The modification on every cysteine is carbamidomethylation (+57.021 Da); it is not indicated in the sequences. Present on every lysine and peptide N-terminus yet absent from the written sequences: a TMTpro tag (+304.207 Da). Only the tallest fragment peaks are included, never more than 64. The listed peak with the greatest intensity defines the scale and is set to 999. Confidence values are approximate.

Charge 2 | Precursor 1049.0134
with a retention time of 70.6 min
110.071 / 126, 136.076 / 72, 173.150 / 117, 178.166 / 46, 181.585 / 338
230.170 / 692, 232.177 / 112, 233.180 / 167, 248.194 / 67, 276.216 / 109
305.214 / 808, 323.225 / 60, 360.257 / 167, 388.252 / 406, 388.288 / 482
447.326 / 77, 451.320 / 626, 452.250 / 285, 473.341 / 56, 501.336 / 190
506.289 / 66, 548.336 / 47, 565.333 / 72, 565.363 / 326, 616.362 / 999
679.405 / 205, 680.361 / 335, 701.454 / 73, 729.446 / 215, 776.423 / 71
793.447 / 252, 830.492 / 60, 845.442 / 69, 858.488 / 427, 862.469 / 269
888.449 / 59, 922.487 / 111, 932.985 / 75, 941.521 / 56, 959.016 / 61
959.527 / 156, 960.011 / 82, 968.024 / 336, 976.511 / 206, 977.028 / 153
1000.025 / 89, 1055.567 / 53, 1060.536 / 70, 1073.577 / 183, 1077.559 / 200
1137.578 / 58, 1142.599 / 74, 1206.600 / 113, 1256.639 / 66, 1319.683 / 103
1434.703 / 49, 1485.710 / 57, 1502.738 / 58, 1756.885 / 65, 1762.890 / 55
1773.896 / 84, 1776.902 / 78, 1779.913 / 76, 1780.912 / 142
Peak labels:
- intact tag, 305.214
- y1, 451.320
- b1, 452.250
- b2-CH4SO, 501.336
- y2-NH3, 548.336
- b2, 565.333
- y2, 565.363
- b3-CH4SO, 616.362
- y3, 679.405
- b3, 680.361
- b4-CH4SO, 729.446
- y4-NH3, 776.423
- b4, 793.447
- b5-CH4SO, 858.488
- y5-H3PO4, 862.469
- b5, 922.487
- y6-H3PO4, 976.511
- p-H3PO4++, 1000.025
- b7-CH4SO, 1073.577
- y7-H3PO4, 1077.559
- b7, 1137.578
- b8-H3PO4, 1206.600
- y9-H3PO4, 1319.683
Sequences that fit:
1) M(+15.99)LDLETNS(+79.97)NNNK, confident
Modifications: oxidation on M1 and phosphorylation on S8
Formula: C71[13C]14H144N19[15N]4O33PS
Theoretical neutral mass: 2096.0106 Da
Bonds covered: 9 of 11
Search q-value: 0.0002
From protein: AP2 domain transcription factor, putative (PF3D7_1107800, Q8IIS4)
Residues: 1-12
Measured neutral mass: 2096.012 Da
Order not fixed by the main ion series: T6-N7, S8-N9

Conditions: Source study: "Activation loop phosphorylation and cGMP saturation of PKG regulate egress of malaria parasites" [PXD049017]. The biological source of the sample is Plasmodium falciparum 3D7. The sample: strain: 3D7; material: schizonts; treatment: compound 2 for 2 h then washout for 15 min; extract: phosphopeptides (SMOAC TiO2 and Fe-NTA), high pH reversed-phase fraction; tmt mix: PKG-GFP control, pkg T695A and pkg T695E lines (rapamycin treated), 3 biological x 2 technical replicates; fraction: 4. enzyme=trypsin. Instrument used: Orbitrap Eclipse. Fragmentation used: HCD.